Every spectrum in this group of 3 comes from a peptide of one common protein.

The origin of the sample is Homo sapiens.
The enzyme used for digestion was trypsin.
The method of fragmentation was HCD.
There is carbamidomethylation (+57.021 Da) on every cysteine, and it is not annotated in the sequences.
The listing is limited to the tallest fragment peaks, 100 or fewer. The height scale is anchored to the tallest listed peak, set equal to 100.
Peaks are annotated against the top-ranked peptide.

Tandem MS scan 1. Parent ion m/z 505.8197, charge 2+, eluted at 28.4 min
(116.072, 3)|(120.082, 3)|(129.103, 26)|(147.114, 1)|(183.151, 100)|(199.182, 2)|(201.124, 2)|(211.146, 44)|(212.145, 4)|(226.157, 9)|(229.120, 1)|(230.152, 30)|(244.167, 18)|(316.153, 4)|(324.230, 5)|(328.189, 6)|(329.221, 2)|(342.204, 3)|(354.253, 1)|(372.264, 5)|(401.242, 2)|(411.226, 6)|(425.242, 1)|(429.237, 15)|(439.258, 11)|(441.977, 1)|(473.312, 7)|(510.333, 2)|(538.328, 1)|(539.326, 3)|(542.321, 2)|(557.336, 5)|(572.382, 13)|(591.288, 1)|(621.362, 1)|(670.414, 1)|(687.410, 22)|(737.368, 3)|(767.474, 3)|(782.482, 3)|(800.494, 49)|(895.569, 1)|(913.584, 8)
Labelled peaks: {"y(1) +K": 147.114, "y(2) +P": 244.167, "y(3) +K": 372.264, "y(4) +T": 473.312, "y(5) +V": 572.382, "y(6) +D": 687.410, "y(7) +L": 800.494, "y(8) +I": 913.584, "b(2) +PI": 211.146, "b(3) +L": 324.230, "b(4) +D": 439.258, "b(5) +V": 538.328, "b(7) +TK": 767.474, "y(1)-H2O": 129.103, "y(2)-H2O": 226.157, "y(3)-H2O": 354.253, "y(7)-H2O": 782.482, "y(8)-H2O": 895.569, "b(6)-H2O": 621.362, "a(2)": 183.151, "a(5)": 510.333, "int VT": 201.124, "int LD": 229.120, "int TK": 230.152, "int DVT": 316.153, "int LDV": 328.189, "int VTK": 329.221, "int ILD": 342.204, "int LDVT": 429.237}
Peptide: PILDVTKPK
Confidence: very high, 99%
Also possible: none

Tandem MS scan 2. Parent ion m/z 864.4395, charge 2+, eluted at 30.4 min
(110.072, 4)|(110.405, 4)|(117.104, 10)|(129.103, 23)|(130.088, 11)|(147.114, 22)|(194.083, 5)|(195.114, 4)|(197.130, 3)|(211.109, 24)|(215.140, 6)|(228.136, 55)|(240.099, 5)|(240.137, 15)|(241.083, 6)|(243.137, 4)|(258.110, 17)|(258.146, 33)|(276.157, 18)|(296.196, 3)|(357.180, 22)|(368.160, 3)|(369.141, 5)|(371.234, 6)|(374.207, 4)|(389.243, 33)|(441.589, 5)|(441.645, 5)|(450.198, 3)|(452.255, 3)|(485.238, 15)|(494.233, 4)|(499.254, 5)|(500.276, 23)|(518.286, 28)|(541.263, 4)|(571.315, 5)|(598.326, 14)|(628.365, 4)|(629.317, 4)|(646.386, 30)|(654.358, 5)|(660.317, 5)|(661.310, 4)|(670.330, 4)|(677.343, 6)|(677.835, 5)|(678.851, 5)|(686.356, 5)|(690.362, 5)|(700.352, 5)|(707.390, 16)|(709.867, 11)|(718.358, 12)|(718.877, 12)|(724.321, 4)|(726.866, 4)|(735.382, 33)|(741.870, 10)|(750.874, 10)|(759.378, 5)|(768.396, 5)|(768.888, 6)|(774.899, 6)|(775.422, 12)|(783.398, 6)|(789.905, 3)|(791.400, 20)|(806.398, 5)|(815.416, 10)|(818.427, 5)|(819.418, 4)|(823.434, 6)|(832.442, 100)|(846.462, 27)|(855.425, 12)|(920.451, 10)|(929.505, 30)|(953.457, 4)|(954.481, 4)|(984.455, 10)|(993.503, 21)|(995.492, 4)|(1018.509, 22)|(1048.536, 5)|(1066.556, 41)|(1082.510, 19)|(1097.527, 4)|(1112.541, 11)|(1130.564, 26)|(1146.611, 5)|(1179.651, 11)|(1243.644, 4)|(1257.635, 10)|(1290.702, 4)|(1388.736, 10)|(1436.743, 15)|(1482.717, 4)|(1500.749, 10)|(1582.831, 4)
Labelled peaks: {"y(1) +K": 147.114, "y(2) +E": 276.157, "y(3) +L": 389.243, "y(4) +E": 518.286, "y(5) +K": 646.386, "y(6) +E": 775.422, "y(7) +A": 846.462, "y(8) +M[Oxidation]": 993.503, "y(9) +H": 1130.564, "y(10) +L": 1243.644, "y(11)++ +Q": 686.356, "y(12) +E": 1500.749, "y(12)++": 750.874, "b(2) +VQ": 228.136, "b(3) +E": 357.180, "b(4) +Q": 485.238, "b(5) +L": 598.326, "b(6) +H": 735.382, "b(8) +M[Oxidation]A": 953.457, "b(9) +E": 1082.510, "b(11)++ +KE": 670.330, "b(12)++ +L": 726.866, "y(1)-H2O": 129.103, "y(1)-NH3": 130.088, "y(2)-H2O": 258.146, "y(3)-H2O": 371.234, "y(4)-H2O": 500.276, "y(5)-H2O": 628.365, "y(8)-CH4SO": 929.505, "y(9)-CH4SO": 1066.556, "y(9)-H2O": 1112.541, "y(10)-CH4SO": 1179.651, "y(11)-CH4SO++": 654.358, "y(11)-H2O++": 677.343, "y(11)-NH3++": 677.835, "y(12)-CH4SO": 1436.743, "y(12)-CH4SO++": 718.877, "y(12)-H2O++": 741.870, "y(13)-NH3++": 806.398, "b(2)-NH3": 211.109, "b(6)-NH3": 718.358, "b(7)-CH4SO": 818.427, "b(9)-CH4SO": 1018.509, "b(12)-CH4SO": 1388.736, "a(6)": 707.390, "precursor-CH4SO++": 832.442, "int EL-CO": 215.140, "int QE-H2O": 240.099, "int EL": 243.137, "int QE": 258.110, "int QEQL": 499.254, "H immonium": 110.072}
Peptide: VQEQLHM[Oxidation]AEKELEK
Confidence: very high, 99%
Also possible: none

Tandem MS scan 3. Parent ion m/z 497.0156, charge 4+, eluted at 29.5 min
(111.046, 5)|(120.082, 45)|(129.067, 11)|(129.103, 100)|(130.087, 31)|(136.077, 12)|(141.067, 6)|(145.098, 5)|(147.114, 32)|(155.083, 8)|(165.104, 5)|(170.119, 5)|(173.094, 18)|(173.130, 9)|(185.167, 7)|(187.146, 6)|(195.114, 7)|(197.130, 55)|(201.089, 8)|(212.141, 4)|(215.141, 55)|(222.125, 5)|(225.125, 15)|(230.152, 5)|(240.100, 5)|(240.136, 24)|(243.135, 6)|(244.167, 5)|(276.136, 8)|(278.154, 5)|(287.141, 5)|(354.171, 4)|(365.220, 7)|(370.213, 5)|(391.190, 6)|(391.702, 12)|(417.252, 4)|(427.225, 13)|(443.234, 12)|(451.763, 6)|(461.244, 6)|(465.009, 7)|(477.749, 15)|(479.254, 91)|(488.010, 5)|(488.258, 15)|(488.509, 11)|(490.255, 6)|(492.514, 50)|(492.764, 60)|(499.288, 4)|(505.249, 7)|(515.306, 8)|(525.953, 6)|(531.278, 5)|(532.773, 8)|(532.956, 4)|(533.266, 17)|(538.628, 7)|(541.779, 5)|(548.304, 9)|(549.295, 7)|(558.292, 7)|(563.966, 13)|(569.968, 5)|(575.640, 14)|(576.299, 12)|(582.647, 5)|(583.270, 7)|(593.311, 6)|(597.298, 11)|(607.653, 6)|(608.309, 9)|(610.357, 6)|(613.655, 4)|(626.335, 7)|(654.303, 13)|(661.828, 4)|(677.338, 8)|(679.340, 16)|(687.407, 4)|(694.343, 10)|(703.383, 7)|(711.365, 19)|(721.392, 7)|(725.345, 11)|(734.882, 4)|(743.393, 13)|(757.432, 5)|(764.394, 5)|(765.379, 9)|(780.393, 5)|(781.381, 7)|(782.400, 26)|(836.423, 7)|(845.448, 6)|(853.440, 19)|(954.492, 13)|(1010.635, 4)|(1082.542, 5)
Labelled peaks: {"y(1) +K": 147.114, "y(2) +M": 278.154, "y(4) +RN": 548.304, "y(5) +Y": 711.365, "y(6) +A": 782.400, "y(6)++": 391.702, "y(7) +A": 853.440, "y(7)++": 427.225, "y(8) +T": 954.492, "y(8)++": 477.749, "y(9) +Q": 1082.542, "y(9)++": 541.779, "y(11)++ +FQ": 679.340, "y(12)++ +K": 743.393, "y(13)+++ +K": 538.628, "b(2) +EL": 243.135, "b(14)+++": 569.968, "b(15)+++ +M": 613.655, "y(1)-H2O": 129.103, "y(1)-NH3": 130.087, "y(4)-NH3": 531.278, "y(5)-NH3": 694.343, "y(6)-NH3": 765.379, "y(7)-NH3": 836.423, "y(9)-H2O++": 532.773, "y(9)-NH3++": 533.266, "y(10)-NH3++": 597.298, "y(12)-NH3++": 734.882, "b(2)-H2O": 225.125, "b(3)-H2O": 354.171, "b(5)-H2O": 610.357, "b(6)-H2O": 757.432, "b(9)-NH3++": 558.292, "b(10)-H2O++": 593.311, "b(14)-H2O++": 845.448, "a(2)": 215.141, "precursor-H2O++++": 492.514, "precursor-NH3++++": 492.764, "int TA-CO": 145.098, "int TA-H2O": 155.083, "int TA": 173.094, "int FQ": 276.136, "F immonium": 120.082, "Y immonium": 136.077}
Peptide: ELEKKFQQTAAYRNMK
Confidence: very high, 99%
Also possible: none

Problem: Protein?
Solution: Leucine zipper transcription factor-like protein 1 (LZTFL1, Q9NQ48).

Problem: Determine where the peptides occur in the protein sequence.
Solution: PILDVTKPK (129-137), VQEQLHMAEKELEK (250-263), ELEKKFQQTAAYRNMK (260-275).

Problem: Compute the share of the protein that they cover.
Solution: 35 out of 299 residues (12%).